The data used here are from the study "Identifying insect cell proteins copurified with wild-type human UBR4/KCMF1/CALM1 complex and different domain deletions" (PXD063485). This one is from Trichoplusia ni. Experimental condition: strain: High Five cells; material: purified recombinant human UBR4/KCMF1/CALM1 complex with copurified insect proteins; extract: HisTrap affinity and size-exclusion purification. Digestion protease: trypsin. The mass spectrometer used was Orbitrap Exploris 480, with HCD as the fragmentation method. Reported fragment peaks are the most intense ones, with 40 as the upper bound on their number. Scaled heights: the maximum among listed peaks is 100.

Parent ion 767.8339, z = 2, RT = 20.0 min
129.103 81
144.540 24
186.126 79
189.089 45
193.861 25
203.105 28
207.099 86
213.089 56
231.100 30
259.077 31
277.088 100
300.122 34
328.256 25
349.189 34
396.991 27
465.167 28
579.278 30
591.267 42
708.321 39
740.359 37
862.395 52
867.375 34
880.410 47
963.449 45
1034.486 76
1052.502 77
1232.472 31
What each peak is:
186.126: b2
189.089: y2-H2O
203.105: internal-TE-CO
207.099: y2
213.089: internal-TE-H2O
231.100: internal-TE
259.077: internal-M(ox)E-H2O
277.088: internal-M(ox)E
349.189: b3
465.167: y4-H2O
579.278: b5
591.267: b11-H2O²⁺
708.321: b6
862.395: b8-H2O
880.410: b8
963.449: b9-H2O
1034.486: b10-H2O
1052.502: b10
Candidate: GKYTEETATAM(ox)ETS
Probability correct: 0.99
Alternative assignments: n/a
Modifications: oxidation on M11 | Formula: C62H99N15O28S | Precursor error: +1.8 ppm | Intensity explained: 74% | Bonds covered: 7 of 13 | Protein: 60S ribosomal protein L26 (LOC113505833, A0A7E5WUF4) | Position in protein: 135-148 | Organism: Trichoplusia ni | Observed mass: 1533.653 Da